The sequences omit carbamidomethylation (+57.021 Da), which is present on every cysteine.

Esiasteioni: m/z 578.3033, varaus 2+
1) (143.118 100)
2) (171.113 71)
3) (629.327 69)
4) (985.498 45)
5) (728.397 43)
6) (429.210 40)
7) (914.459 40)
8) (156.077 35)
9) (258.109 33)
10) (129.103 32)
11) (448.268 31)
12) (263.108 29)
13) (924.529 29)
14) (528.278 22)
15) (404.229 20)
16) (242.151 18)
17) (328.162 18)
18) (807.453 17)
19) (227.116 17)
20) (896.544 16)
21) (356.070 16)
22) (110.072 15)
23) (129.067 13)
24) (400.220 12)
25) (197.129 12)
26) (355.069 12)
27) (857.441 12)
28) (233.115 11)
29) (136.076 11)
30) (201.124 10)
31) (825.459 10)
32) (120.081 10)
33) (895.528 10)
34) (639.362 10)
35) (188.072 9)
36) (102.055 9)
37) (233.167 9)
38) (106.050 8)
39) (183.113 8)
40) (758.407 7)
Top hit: GIAGEVTVTTAH [0.99]
Monoisotopic mass: 1154.5932 Da
Mass error: -1.0 ppm
Explained intensity: 66%
Observed mass: 1154.592 Da
Peptide ends: one end was not made by the enzyme
Ion assignments: imm. E 102.055, imm. H 110.072, AG internal 129.067, a_2 143.118, y_1 156.077, b_2 171.113, VT-H2O internal 183.113, VT internal 201.124, y_2 227.116, b_3 242.151, AGE internal 258.109, y_3 328.162, y_4 429.210, y_5 528.278, y_6 629.327, y_7 728.397, y_8 857.441, y_9 914.459, y_10 985.498

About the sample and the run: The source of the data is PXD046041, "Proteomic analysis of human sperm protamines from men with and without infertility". Species: Homo sapiens. Conditions of this sample: material: sperm; extract: acid-extracted protamines, gel bands of protamine 1 and 2. Proteins were cut into peptides with chymotrypsin. Mass spectrometer: Orbitrap Fusion Lumos.